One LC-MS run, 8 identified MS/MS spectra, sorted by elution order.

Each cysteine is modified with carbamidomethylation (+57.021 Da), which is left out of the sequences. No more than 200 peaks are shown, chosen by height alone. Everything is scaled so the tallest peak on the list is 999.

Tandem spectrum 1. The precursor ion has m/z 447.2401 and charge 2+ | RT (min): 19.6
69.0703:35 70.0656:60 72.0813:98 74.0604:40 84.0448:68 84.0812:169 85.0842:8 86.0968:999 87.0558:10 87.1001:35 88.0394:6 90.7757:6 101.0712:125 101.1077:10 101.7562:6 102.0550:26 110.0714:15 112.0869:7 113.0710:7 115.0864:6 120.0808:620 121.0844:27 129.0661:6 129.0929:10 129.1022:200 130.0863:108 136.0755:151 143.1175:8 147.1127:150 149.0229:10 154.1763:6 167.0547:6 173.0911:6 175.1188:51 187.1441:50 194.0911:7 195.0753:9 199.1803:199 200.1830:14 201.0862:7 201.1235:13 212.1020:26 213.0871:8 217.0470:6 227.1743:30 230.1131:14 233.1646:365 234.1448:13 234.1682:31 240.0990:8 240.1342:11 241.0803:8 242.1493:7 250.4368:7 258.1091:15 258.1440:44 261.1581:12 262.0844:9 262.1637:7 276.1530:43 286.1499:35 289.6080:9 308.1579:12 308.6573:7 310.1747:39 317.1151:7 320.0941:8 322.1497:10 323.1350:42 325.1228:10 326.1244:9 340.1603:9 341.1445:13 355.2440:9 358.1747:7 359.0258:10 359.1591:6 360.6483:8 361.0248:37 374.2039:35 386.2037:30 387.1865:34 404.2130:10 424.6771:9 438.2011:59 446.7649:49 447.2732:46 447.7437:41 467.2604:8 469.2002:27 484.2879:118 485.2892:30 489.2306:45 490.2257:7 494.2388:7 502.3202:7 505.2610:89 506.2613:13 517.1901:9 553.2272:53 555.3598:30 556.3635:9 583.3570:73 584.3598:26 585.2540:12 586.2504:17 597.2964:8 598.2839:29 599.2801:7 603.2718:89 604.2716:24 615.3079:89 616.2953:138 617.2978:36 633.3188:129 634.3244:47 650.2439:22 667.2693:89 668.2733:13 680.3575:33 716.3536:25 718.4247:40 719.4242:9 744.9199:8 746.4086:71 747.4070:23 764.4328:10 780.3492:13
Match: FIQTQEK
Probability correct: 0.99
Modified residues: none
Molecular formula: C40H64N10O13
Cleavages seen: 6 of 6
Species: Mytilus edulis
Annotation: 74.0604 [imm T], 84.0448 [imm E-H2O], 84.0812 [imm K-NH3], 85.0842 [imm K-NH3 isotope], 86.0968 [imm L/I], 87.1001 [imm L/I isotope], 101.0712 [imm Q], 101.1077 [imm K], 102.0550 [imm E], 120.0808 [imm F], 121.0844 [imm F isotope], 129.1022 [y1-H2O], 130.0863 [y1-NH3], 147.1127 [y1], 212.1020 [internal QT-H2O], 230.1131 [internal QT], 233.1646 [a2], 234.1682 [a2 isotope], 240.0990 [internal QE-H2O], 242.1493 [internal IQ], 258.1091 [internal QE], 258.1440 [y2-H2O], 261.1581 [b2], 276.1530 [y2], 308.1579 [y5-H2O++], 308.6573 [y5-H2O++ isotope], 386.2037 [y3-H2O], 387.1865 [y3-NH3], 404.2130 [y3], 505.2610 [y4], 506.2613 [y4 isotope], 615.3079 [y5-H2O], 616.2953 [y5-NH3], 617.2978 [y5-NH3 isotope], 633.3188 [y5], 634.3244 [y5 isotope], 746.4086 [y6], 747.4070 [y6 isotope]

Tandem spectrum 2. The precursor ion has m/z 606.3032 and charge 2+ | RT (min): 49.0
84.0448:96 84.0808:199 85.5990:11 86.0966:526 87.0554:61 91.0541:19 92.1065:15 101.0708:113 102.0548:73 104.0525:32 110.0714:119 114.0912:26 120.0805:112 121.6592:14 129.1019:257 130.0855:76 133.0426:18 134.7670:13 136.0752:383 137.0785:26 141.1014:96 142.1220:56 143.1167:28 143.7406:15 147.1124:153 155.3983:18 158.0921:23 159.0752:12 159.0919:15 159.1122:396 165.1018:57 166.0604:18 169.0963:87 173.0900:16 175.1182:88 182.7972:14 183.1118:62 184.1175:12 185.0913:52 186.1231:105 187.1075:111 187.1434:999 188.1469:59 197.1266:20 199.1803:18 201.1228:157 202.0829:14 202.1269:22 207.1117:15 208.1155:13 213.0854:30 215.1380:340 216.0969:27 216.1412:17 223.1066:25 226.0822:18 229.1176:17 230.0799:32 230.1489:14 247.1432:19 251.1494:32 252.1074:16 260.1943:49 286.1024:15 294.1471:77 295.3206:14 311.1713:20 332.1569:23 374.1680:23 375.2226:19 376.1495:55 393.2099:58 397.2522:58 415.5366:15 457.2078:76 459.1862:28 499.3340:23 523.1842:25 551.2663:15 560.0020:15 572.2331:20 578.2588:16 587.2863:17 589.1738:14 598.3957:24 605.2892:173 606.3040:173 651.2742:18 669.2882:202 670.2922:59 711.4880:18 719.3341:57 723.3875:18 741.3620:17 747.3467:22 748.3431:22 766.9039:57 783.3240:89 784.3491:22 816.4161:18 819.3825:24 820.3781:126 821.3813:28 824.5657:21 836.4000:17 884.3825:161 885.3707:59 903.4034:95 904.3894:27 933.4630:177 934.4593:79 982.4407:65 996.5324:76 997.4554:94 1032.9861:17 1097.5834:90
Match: TIITNPDYM[Oxidation]K
Probability correct: 0.99
Modified residues: oxidation on M9
Molecular formula: C53H86N12O18S
Cleavages seen: 8 of 9
Species: Mytilus edulis
Annotation: 84.0808 [imm K-NH3], 86.0966 [imm L/I], 87.0554 [imm N], 104.0525 [imm M], 129.1019 [y1-H2O], 130.0855 [y1-NH3], 136.0752 [imm Y], 137.0785 [imm Y isotope], 147.1124 [y1], 185.0913 [internal PD-CO], 187.1434 [a2], 188.1469 [a2 isotope], 197.1266 [b2-H2O], 213.0854 [internal PD], 215.1380 [b2], 216.0969 [internal TN], 216.1412 [b2 isotope], 230.1489 [y2-CH4SO], 294.1471 [y2], 376.1495 [internal PDY], 393.2099 [y3-CH4SO], 457.2078 [y3], 523.1842 [internal PDYM[Oxidation]], 572.2331 [y4], 605.2892 [y5-CH4SO], 606.3040 [parent++], 651.2742 [y5-H2O], 669.2882 [y5], 670.2922 [y5 isotope], 719.3341 [y6-CH4SO], 783.3240 [y6], 820.3781 [y7-CH4SO], 821.3813 [y7-CH4SO isotope], 884.3825 [y7], 933.4630 [y8-CH4SO], 934.4593 [y8-CH4SO isotope], 997.4554 [y8]

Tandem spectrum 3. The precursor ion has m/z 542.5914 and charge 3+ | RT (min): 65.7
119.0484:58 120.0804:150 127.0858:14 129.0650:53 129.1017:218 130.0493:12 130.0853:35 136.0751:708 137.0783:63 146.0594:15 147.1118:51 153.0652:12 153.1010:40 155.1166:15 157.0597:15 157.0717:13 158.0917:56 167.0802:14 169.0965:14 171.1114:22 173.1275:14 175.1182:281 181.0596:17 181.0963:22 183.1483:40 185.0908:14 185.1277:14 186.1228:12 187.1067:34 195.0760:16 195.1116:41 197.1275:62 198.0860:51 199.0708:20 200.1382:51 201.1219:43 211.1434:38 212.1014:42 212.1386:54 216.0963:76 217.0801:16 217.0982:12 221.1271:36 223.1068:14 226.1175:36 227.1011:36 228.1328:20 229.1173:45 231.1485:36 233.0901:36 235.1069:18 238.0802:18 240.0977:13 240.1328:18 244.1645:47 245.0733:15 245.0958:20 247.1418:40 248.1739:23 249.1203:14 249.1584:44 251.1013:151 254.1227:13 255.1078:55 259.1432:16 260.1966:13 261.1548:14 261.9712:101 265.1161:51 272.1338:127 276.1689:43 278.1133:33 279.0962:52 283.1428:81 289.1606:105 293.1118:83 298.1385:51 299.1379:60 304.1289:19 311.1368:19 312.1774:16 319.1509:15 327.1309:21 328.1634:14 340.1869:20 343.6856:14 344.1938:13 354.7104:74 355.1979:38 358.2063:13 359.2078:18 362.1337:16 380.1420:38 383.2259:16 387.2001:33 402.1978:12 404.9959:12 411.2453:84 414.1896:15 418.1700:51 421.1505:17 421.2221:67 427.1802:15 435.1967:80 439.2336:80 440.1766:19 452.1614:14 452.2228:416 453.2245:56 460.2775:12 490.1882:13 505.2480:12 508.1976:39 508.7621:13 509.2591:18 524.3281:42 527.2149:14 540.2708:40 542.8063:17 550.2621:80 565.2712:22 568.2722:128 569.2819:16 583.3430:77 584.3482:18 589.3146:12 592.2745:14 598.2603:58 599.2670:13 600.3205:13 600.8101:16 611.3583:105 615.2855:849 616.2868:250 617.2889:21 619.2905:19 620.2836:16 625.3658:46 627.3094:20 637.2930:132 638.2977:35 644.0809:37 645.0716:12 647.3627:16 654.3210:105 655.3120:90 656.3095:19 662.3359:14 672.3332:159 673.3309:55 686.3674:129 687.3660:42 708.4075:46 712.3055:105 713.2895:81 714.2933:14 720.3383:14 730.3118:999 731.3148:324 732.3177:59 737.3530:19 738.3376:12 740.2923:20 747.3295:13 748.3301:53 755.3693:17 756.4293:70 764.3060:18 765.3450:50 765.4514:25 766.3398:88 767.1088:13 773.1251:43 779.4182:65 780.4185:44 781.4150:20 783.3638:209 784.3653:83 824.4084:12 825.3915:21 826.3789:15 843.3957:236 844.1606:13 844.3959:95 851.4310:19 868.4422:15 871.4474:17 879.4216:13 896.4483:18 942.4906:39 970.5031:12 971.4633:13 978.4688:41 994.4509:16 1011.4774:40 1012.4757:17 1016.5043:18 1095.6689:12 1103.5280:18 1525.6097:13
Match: KFYESQIDYYNR
Probability correct: 0.99
Modified residues: none
Molecular formula: C75H104N18O23
Cleavages seen: 10 of 11
Species: Mytilus edulis
Annotation: 120.0804 [imm F], 136.0751 [imm Y], 137.0783 [imm Y isotope], 158.0917 [y1-NH3], 175.1182 [y1], 198.0860 [internal SQ-H2O], 199.0708 [internal ES-H2O], 201.1219 [internal ID-CO], 216.0963 [internal SQ], 217.0801 [internal ES], 217.0982 [internal SQ isotope], 229.1173 [internal ID], 248.1739 [a2], 251.1013 [internal DY-CO], 259.1432 [b2-NH3], 265.1161 [internal YE-CO], 272.1338 [y2-NH3], 276.1689 [b2], 278.1133 [internal YN], 279.0962 [internal DY], 283.1428 [internal FY-CO], 289.1606 [y2], 293.1118 [internal YE], 299.1379 [internal YY-CO], 311.1368 [internal FY], 319.1509 [b5-H2O++], 327.1309 [internal YY], 362.1337 [internal YES-H2O], 380.1420 [internal YES], 421.2221 [b3-H2O], 435.1967 [y3-NH3], 439.2336 [b3], 440.1766 [internal FYE], 452.2228 [y3], 453.2245 [y3 isotope], 508.1976 [internal YESQ], 527.2149 [internal FYES], 550.2621 [b4-H2O], 568.2722 [b4], 598.2603 [y4-NH3], 599.2670 [y4-NH3 isotope], 615.2855 [y4], 616.2868 [y4 isotope], 617.2889 [y4 2nd isotope], 627.3094 [a5], 637.2930 [b5-H2O], 638.2977 [b5-H2O isotope], 655.3120 [b5], 656.3095 [b5 isotope], 712.3055 [y5-H2O], 713.2895 [y5-NH3], 714.2933 [y5-NH3 isotope], 730.3118 [y5], 731.3148 [y5 isotope], 732.3177 [y5 2nd isotope], 755.3693 [a6], 766.3398 [b6-NH3], 783.3638 [b6], 784.3653 [b6 isotope], 825.3915 [y6-H2O], 843.3957 [y6], 844.3959 [y6 isotope], 879.4216 [b7-NH3], 896.4483 [b7], 994.4509 [b8-NH3], 1011.4774 [b8], 1012.4757 [b8 isotope]

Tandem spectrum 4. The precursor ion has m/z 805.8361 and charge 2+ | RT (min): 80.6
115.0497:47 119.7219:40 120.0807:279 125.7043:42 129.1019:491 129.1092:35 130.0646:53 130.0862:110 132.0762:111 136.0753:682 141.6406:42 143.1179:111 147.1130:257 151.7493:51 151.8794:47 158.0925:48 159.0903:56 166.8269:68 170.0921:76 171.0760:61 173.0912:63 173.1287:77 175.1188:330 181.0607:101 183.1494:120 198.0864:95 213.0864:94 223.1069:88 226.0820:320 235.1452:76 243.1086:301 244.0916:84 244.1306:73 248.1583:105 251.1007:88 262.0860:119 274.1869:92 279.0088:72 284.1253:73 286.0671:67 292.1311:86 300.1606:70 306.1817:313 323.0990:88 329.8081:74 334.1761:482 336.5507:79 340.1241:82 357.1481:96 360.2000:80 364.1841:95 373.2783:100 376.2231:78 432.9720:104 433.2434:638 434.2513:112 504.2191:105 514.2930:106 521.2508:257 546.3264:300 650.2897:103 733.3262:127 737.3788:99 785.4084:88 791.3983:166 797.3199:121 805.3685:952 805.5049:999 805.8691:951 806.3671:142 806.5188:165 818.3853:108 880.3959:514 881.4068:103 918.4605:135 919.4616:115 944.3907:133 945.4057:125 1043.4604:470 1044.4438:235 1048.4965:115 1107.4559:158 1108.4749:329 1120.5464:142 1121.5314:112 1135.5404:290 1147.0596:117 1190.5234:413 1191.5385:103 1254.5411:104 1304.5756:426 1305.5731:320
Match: NQNFYFM[Oxidation]EMNTR
Probability correct: 0.99
Modified residues: oxidation on M7
Molecular formula: C69H99N19O22S2
Cleavages seen: 8 of 11
Annotation: 120.0807 [imm F], 136.0753 [imm Y], 158.0925 [y1-NH3], 175.1188 [y1], 226.0820 [b2-NH3], 243.1086 [b2], 340.1241 [b3-NH3], 357.1481 [b3], 504.2191 [b4], 521.2508 [y4], 650.2897 [y5], 733.3262 [y6-CH4SO], 797.3199 [y6], 880.3959 [y7-CH4SO], 881.4068 [y7-CH4SO isotope], 944.3907 [y7], 1043.4604 [y8-CH4SO], 1107.4559 [y8], 1190.5234 [y9-CH4SO], 1254.5411 [y9], 1304.5756 [y10-CH4SO], 1305.5731 [y10-CH4SO isotope]

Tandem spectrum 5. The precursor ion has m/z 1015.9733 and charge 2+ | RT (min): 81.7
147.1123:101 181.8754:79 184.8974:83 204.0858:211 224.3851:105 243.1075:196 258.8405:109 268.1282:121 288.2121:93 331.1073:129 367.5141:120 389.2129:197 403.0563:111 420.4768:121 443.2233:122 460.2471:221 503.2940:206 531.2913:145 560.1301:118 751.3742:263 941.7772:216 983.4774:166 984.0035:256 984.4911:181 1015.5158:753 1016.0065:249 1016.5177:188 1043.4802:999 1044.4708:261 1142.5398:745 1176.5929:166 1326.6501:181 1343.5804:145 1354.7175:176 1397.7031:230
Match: TSCPSTAALVYEGYAAGNAK
Probability correct: 0.90
Modified residues: only the fixed ones
Molecular formula: C87H135N23O31S
Cleavages seen: 9 of 19
Annotation: 147.1123 [y1], 243.1075 [internal AGN], 331.1073 [b3-H2O], 389.2129 [y4], 443.2233 [y5-NH3], 460.2471 [y5], 531.2913 [y6], 751.3742 [y8], 1043.4802 [y10], 1142.5398 [y11], 1326.6501 [y13], 1397.7031 [y14]

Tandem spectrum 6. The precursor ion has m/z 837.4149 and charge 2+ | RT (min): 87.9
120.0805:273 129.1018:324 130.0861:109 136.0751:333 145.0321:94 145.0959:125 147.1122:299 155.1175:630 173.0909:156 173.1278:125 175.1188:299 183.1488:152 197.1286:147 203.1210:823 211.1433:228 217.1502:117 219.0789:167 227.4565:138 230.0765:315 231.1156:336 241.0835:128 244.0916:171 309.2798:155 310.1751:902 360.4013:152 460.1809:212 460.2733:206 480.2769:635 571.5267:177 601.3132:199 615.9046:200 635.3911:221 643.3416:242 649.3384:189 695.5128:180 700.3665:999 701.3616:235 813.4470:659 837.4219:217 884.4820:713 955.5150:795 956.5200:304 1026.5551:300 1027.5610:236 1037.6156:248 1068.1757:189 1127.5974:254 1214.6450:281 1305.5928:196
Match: VMNDSTAAALGYGIYK
Probability correct: 0.99
Modified residues: none
Molecular formula: C74H116N18O24S
Cleavages seen: 12 of 15
Annotation: 129.1018 [y1-H2O], 130.0861 [y1-NH3], 136.0751 [imm Y], 145.0959 [internal TA-CO], 147.1122 [y1], 173.0909 [internal TA], 203.1210 [a2], 230.0765 [internal ND], 231.1156 [b2], 310.1751 [y2], 460.1809 [b4], 480.2769 [y4], 643.3416 [y5], 700.3665 [y6], 813.4470 [y7], 884.4820 [y8], 955.5150 [y9], 956.5200 [y9 isotope], 1026.5551 [y10], 1027.5610 [y10 isotope], 1127.5974 [y11], 1214.6450 [y12]

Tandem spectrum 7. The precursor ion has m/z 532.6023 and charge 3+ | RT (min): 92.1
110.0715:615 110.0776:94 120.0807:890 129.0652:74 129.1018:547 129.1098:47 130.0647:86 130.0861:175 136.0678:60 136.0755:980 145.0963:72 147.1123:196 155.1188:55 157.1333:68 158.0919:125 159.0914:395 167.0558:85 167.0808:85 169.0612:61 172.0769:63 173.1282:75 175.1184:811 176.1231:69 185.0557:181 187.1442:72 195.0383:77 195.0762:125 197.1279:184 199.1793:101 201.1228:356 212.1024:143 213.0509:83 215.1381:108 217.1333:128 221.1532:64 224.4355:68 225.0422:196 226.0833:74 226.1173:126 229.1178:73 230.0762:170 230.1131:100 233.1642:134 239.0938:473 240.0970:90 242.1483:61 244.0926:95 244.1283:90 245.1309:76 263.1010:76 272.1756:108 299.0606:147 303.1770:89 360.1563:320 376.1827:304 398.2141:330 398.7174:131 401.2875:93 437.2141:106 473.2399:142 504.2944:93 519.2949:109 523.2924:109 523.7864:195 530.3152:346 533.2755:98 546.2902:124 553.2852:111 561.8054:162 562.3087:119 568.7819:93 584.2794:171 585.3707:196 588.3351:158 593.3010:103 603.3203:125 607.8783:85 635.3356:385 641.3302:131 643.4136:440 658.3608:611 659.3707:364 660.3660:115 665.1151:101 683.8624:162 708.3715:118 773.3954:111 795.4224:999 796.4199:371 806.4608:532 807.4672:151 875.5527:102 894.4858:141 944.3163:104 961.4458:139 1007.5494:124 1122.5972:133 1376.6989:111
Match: DNPFDLVHQQVQR
Probability correct: 0.99
Modified residues: none
Molecular formula: C69H106N22O22
Cleavages seen: 9 of 12
Species: Mytilus edulis
Annotation: 110.0715 [imm H], 120.0807 [imm F], 158.0919 [y1-NH3], 175.1184 [y1], 176.1231 [y1 isotope], 213.0509 [b2-NH3], 230.0762 [b2], 303.1770 [y2], 360.1563 [internal PFD], 376.1827 [internal FDL], 398.2141 [y6++], 398.7174 [y6++ isotope], 473.2399 [internal PFDL], 504.2944 [y8++], 553.2852 [y9-NH3++], 561.8054 [y9++], 562.3087 [y9++ isotope], 635.3356 [y10++], 641.3302 [y5-NH3], 658.3608 [y5], 683.8624 [y11++], 795.4224 [y6], 796.4199 [y6 isotope], 894.4858 [y7], 1122.5972 [y9]

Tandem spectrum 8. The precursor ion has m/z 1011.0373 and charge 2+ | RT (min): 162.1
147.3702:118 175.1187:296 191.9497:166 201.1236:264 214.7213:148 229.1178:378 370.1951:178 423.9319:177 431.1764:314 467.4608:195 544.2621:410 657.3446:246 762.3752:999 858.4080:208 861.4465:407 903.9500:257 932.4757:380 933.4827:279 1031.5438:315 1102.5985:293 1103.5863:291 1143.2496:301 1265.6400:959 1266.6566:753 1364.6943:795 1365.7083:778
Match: DLSDLIVYAVAVPFDLDR
Probability correct: 0.99
Modified residues: none
Molecular formula: C93H145N21O29
Cleavages seen: 11 of 17
Species: Mytilus edulis
Annotation: 175.1187 [y1], 201.1236 [a2], 229.1178 [b2], 431.1764 [b4], 544.2621 [b5], 657.3446 [b6], 762.3752 [y6], 861.4465 [y7], 932.4757 [y8], 933.4827 [y8 isotope], 1031.5438 [y9], 1102.5985 [y10], 1265.6400 [y11], 1364.6943 [y12], 1365.7083 [y12 isotope]

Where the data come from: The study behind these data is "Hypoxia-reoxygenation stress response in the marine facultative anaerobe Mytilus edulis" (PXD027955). Sample from Mytilus edulis. Conditions of this sample: material: digestive gland mitochondria; extract: phosphoprotein enrichment; treatment: normoxic control. Protease: trypsin. The data come from Q Exactive.